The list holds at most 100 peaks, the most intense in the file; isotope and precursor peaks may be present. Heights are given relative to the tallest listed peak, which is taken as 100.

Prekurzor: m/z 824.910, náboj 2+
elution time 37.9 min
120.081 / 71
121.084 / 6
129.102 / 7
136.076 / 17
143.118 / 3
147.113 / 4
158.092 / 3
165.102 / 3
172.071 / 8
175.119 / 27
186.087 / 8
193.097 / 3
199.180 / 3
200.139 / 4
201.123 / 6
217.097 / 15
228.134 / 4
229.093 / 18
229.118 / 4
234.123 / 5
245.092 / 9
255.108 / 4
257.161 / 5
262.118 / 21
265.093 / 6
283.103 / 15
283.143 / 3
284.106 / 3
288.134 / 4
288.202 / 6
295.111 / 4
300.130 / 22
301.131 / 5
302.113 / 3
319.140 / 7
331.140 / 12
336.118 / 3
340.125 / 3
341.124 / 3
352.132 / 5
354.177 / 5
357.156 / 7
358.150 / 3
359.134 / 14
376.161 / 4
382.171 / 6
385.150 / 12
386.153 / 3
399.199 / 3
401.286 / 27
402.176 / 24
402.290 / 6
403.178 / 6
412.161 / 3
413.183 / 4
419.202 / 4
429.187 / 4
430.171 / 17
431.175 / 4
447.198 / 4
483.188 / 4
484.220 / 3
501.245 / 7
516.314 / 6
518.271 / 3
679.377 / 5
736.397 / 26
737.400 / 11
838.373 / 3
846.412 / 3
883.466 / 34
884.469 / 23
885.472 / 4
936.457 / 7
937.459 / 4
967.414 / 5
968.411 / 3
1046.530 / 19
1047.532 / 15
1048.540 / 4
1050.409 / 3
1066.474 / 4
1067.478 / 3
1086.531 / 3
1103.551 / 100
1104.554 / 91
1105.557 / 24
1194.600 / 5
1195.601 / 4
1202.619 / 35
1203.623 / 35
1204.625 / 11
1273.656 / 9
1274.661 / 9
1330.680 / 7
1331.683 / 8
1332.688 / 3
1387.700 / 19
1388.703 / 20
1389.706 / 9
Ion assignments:
- 1103.55: y9
- 1104.55: y9 13C
- 120.08: imm(F)
- 1203.62: y10 13C
- 1202.62: y10
- 883.47: y7
- 401.29: y3
- 175.12: y1
- 736.40: y6
- 1105.56: y9 13C2
- 884.47: y7 13C
- 300.13: internal-NGGA
- 262.12: b2
- 1388.70: y13 13C
- 1387.70: y13
- 1046.53: y8
- 229.09: internal-NGG
- 136.08: imm(Y)
- 430.17: b5-NH3
- 1047.53: y8 13C
- 359.13: b4-NH3
- 737.40: y6 13C
- 1204.63: y10 13C2
- 1274.66: y11 13C
- 245.09: b2-NH3
- 1273.66: y11
- 1389.71: y13 13C2
- 172.07: internal-NG
- 186.09: internal-GGA
- 1331.68: y12 13C
- 319.14: b3
- 1330.68: y12
- 121.08: imm(F) 13C
- 516.31: y4
- 402.29: y3 13C
- 288.20: y2
- 201.12: internal-DL-CO
- 301.13: internal-NGGA 13C
- 234.12: a2
- 679.38: y5
- 885.47: y7 13C2
- 229.12: internal-DL
- 419.20: a5
- 429.19: b5-H2O
- 447.20: b5
- 431.18: b5-NH3 13C
- 376.16: b4
- 1048.54: y8 13C2
- 483.19: internal-FGYD
- 228.13: internal-GAV
- 336.12: internal-GYD
- 1332.69: y12 13C2
- 302.11: b3-NH3
- 358.15: b4-H2O
- 1086.53: y9-NH3
- 158.09: y1-NH3
Hits:
  FNGGAVGYFGYDLIR: high, 99%
PTMs: none; Molecular formula: C78H109N19O21; Calculated mass: 1647.8045 Da; Share of listed intensity explained: 79%; Bond coverage: 13 of 14; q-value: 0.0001; From protein: Anthranilate synthase component 1 (trpE, A3DDT0); Location: 116-130; Organism: Acetivibrio thermocellus; Order taken from the database: F1-N2

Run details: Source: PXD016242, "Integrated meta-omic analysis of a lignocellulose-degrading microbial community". The peptides result from digestion with trypsin. Fragmentation: HCD; instrument: Q Exactive.